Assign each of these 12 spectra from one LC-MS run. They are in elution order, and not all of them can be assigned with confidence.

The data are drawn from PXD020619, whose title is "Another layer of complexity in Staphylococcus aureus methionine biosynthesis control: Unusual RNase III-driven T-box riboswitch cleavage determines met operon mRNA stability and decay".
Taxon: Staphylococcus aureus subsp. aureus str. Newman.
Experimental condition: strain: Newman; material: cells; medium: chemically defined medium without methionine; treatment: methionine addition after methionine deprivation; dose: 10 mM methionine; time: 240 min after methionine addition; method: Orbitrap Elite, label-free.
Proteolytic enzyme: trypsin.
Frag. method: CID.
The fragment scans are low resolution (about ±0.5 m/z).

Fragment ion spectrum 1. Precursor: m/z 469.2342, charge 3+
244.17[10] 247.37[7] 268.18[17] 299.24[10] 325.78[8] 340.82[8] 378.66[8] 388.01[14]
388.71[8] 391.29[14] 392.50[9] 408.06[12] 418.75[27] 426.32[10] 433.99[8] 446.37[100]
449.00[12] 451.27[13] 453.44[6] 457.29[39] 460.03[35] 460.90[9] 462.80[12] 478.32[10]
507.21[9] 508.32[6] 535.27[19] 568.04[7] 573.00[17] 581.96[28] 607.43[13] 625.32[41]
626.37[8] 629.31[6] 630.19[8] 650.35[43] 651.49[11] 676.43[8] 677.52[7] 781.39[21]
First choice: Q[Deamidated]REPLMDGPHPK
Confidence: 0.95
Other candidates: none found
Calculated mass: 1404.6820 Da; Protein's organism: Staphylococcus aureus; Measured neutral mass: 1404.681 Da
Interpreted peaks:
244.17,y2+
268.18,b2-H2O+ or y5++
325.78,y6++
378.66,b6++
391.29,y7++
478.32,y4+
535.27,y5+
573.00,b10-H2O++
581.96,b10++
607.43,b5-H2O+
625.32,b5+
626.37,b5+ M+1
650.35,y6+
651.49,y6+ M+1
781.39,y7+

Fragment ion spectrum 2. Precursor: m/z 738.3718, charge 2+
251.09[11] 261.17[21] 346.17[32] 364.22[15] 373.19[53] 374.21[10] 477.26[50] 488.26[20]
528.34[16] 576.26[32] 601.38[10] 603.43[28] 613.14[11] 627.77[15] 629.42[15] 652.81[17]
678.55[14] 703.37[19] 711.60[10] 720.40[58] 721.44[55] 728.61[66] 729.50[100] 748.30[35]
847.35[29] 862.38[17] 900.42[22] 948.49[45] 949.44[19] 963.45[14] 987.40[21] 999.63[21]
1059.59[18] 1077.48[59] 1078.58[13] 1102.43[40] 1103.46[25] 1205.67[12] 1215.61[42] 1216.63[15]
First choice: GNVKETVGN[Deamidated]VTDNK
Confidence: 0.95
Other candidates: none found
Calculated mass: 1474.7264 Da; Measured neutral mass: 1474.729 Da
Interpreted peaks:
261.17,y2+
477.26,y4+
528.34,b5+
576.26,y5+
601.38,a6+
603.43,y11++
629.42,b6+
652.81,y12++
729.50,precursor-H2O++
748.30,y7+
847.35,y8+
900.42,b9+
948.49,y9+
949.44,y9+ M+1
999.63,b10+
1059.59,y10-H2O+
1077.48,y10+
1078.58,y10+ M+1
1205.67,y11+
1215.61,b12+
1216.63,b12+ M+1

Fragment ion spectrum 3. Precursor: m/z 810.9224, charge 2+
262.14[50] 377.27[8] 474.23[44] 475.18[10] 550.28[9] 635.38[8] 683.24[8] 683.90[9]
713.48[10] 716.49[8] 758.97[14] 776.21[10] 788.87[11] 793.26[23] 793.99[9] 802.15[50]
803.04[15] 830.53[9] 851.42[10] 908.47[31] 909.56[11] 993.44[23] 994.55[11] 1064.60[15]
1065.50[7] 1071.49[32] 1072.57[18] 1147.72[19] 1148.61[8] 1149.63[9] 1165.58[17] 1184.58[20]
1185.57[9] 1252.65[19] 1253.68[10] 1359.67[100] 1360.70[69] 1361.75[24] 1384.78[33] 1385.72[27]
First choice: VGVLSTAYNNKPN[Deamidated]SR
Confidence: 0.99
Other candidates: none found
Calculated mass: 1619.8267 Da; Protein's organism: Staphylococcus aureus; Measured neutral mass: 1619.830 Da
Interpreted peaks:
262.14,y2+
377.27,y3+
474.23,y4+
475.18,y4+ M+1
683.24,y12++
716.49,y6+
802.15,precursor-H2O++
830.53,y7+
993.44,y8+
994.55,y8+ M+1
1064.60,y9+
1065.50,y9+ M+1
1147.72,b11+
1148.61,b11+ M+1
1165.58,y10+
1252.65,y11+
1253.68,y11+ M+1
1359.67,b13+
1360.70,b13+ M+1

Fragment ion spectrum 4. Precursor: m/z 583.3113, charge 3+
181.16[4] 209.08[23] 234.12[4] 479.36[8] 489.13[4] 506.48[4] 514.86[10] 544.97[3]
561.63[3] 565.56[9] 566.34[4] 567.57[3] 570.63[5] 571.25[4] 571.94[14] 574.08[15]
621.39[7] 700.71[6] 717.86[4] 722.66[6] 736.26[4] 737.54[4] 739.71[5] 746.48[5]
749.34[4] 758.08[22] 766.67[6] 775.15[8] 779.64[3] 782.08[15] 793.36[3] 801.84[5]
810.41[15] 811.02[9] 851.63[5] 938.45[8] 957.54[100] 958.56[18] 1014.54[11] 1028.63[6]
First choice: KALGNHIYN[Deamidated]QFINSK
Confidence: 0.40
Other candidates: KALGNHIYNQFIN[Deamidated]SK (prob. 0.35); KALGNHIYNQ[Deamidated]FINSK (prob. 0.20)
These differ only in where the modification sits.
Measured neutral mass: 1746.912 Da
Interpreted peaks for the leading candidate:
234.12,y2+
621.39,b6+
736.26,y6+
758.08,b13++
775.15,y13++
810.41,y14++
851.63,y7+
1014.54,y8+

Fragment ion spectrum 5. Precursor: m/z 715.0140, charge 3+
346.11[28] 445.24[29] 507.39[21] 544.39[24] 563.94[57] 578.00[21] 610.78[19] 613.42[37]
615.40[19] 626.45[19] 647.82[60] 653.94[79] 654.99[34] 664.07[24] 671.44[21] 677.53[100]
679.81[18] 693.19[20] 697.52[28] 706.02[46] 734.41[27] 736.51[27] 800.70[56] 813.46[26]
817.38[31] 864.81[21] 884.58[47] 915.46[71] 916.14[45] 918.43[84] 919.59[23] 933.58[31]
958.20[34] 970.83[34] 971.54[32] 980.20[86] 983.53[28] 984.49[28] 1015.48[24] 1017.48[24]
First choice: IAETEKYPH[Carbamidomethyl]VTYFMSGGR
Confidence: 0.40
Other candidates: IAETEK[Carbamidomethyl]YPHVTYFMSGGR (prob. 0.30)
These differ only in where the modification sits.
Measured neutral mass: 2142.020 Da
Interpreted peaks for the leading candidate:
507.39,y5+
544.39,b5+
563.94,b9++
610.78,y15+++
613.42,b10++
653.94,y16+++
664.07,b11++
677.53,y17+++
736.51,y12++ or b12-H2O++
800.70,y13++
817.38,y7+
864.81,y14++
884.58,b14++
915.46,y15++
918.43,y8+
919.59,y8+ M+1
980.20,y16++
1015.48,y17++
1017.48,y9+

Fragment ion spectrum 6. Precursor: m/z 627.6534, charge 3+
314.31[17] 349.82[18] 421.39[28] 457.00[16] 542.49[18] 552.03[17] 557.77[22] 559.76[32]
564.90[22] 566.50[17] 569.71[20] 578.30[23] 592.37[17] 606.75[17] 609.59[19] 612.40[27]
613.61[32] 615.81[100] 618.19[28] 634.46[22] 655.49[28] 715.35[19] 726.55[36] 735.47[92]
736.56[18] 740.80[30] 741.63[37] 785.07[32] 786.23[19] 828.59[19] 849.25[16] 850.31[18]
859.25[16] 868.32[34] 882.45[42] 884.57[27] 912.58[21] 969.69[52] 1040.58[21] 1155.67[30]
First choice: IGKDQIAN[Deamidated]ASFTEMLNK
Confidence: 0.98
Other candidates: none found
Calculated mass: 1879.9350 Da; Protein's organism: Staphylococcus aureus; Measured neutral mass: 1879.938 Da
Interpreted peaks:
421.39,b8++
457.00,b9++
542.49,b5+
564.90,b11-H2O++
578.30,y10++
613.61,y11++
634.46,y5+
655.49,b6+
726.55,b7+
735.47,y6+
736.56,y6+ M+1
859.25,b16-H2O++
868.32,b16++
882.45,y7+
884.57,y16++
912.58,b9+
969.69,y8+
1040.58,y9+
1155.67,y10+

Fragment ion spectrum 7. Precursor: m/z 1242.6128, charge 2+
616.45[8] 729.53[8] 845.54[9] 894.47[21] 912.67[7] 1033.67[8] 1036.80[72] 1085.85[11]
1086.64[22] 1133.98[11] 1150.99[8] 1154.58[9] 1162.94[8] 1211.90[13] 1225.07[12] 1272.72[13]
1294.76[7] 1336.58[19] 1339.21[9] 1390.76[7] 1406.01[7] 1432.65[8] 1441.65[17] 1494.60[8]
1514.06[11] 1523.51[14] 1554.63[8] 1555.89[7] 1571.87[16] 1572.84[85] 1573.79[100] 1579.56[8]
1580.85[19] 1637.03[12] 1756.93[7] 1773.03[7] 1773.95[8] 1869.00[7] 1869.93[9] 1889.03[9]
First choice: ITVVPSDSIPADQEGMDIGPN[Deamidated]TVK
Confidence: 0.80
Other candidates: none found
Measured neutral mass: 2483.211 Da
Interpreted peaks:
616.45,y6+
729.53,y7+
894.47,b9-H2O+
912.67,b9+
1036.80,y20++
1085.85,y21++
1272.72,y12-NH3+
1554.63,y15-H2O+
1555.89,y15-NH3+
1572.84,y15+
1573.79,y15+ M+1
1773.03,y17+
1773.95,y17+ M+1
1869.00,b18+
1869.93,y18-H2O+

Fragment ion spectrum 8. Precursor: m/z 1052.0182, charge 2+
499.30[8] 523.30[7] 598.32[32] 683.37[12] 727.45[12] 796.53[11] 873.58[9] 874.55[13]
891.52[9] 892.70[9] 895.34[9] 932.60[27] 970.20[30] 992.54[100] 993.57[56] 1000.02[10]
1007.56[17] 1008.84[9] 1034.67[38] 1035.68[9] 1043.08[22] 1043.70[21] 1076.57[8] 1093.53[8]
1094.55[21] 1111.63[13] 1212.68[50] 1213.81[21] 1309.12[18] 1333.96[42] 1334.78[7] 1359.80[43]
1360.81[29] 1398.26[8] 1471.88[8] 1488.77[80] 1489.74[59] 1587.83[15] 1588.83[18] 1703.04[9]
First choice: unknown
Measured neutral mass: 2102.022 Da

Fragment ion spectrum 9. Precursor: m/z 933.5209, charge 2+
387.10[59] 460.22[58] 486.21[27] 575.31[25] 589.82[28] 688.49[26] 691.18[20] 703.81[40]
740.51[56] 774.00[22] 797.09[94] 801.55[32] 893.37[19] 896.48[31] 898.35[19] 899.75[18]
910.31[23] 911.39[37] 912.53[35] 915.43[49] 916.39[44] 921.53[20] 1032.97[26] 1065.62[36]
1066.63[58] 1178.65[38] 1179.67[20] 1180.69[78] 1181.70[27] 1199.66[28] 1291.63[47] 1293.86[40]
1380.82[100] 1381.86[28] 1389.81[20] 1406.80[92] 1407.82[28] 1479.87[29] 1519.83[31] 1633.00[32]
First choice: [Carbamidomethyl]-SEIVSLNHQILDLLSK
Confidence: 0.60
Other candidates: SE[Carbamidomethyl]IVSLNHQILDLLSK (prob. 0.10)
These differ only in where the modification sits.
Measured neutral mass: 1865.027 Da
Interpreted peaks for the leading candidate:
387.10,b3+
460.22,y4+
486.21,b4+
575.31,y5+
589.82,b10++
688.49,y6+
691.18,y12++
703.81,b12++
740.51,y13++
797.09,y14++
801.55,y7+
1065.62,b9+
1066.63,y9+
1178.65,b10+
1179.67,b10+ M+1
1180.69,y10+
1181.70,y10+ M+1
1291.63,b11+
1293.86,y11+
1380.82,y12+
1381.86,y12+ M+1
1389.81,b12-NH3+
1406.80,b12+
1407.82,b12+ M+1
1479.87,y13+
1519.83,b13+
1633.00,b14+

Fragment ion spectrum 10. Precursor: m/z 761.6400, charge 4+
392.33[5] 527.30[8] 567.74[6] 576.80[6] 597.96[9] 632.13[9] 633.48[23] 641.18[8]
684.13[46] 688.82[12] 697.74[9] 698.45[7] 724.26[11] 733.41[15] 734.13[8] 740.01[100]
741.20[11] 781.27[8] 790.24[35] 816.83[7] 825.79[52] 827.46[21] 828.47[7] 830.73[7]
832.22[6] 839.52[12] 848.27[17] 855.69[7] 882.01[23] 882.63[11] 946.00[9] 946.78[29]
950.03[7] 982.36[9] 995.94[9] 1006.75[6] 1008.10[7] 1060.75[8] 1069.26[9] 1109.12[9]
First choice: VHETDTGSPEVQ[Deamidated]IAVLTAEINAVNEHLR
Confidence: 0.85
Other candidates: none found
Calculated mass: 3042.5258 Da; Protein's organism: Staphylococcus aureus; Measured neutral mass: 3042.531 Da
Interpreted peaks:
576.80,b11++
597.96,y10++
633.48,y11++
684.13,y12++
697.74,b13++
724.26,b14-H2O++
733.41,b14++
740.01,y20+++
790.24,y14++
825.79,y15++
827.46,b8+
828.47,b8+ M+1
839.52,b16++
882.01,y16++
946.78,y17++
982.36,y27+++
995.94,y18++
1060.75,y19++
1109.12,y20++

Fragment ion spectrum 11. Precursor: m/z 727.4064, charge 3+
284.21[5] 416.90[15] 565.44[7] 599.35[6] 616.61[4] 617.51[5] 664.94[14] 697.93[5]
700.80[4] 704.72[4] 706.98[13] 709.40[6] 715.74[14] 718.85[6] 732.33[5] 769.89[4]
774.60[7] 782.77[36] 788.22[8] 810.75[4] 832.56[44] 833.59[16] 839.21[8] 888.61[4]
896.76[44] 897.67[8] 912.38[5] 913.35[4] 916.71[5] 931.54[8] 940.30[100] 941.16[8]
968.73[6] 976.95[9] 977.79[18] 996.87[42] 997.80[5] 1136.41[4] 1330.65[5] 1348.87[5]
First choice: TSISN[Deamidated]IYAIGDIVPGLPLAHK
Confidence: 0.95
Other candidates: none found
Calculated mass: 2179.1889 Da; Measured neutral mass: 2179.197 Da
Interpreted peaks:
416.90,y8++
565.44,y5+
599.35,b6-H2O+
616.61,b12-H2O++
617.51,b6+
664.94,y19+++
782.77,y15++
832.56,y8+
833.59,y8+ M+1
839.21,y16++
896.76,y17++
940.30,y18++
996.87,y19++
1136.41,b11+
1330.65,b13-H2O+
1348.87,b13+

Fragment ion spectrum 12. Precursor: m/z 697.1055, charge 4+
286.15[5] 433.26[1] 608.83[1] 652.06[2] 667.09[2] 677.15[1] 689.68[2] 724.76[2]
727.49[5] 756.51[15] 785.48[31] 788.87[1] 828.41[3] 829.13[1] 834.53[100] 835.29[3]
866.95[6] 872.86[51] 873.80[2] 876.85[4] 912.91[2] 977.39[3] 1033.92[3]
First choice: [Carbamidomethyl]-IDFSSILETFKDSLSQEQEVTRR
Confidence: 0.25
Other candidates: ID[Carbamidomethyl]FSSILETFKDSLSQEQEVTRR (prob. 0.10)
These differ only in where the modification sits.
Measured neutral mass: 2784.393 Da
Interpreted peaks for the leading candidate:
286.15,b2+
433.26,b3+
689.68,y17+++
756.51,y19+++
785.48,y20+++
834.53,y21+++
872.86,y22+++
912.91,y15++
977.39,y16++
1033.92,y17++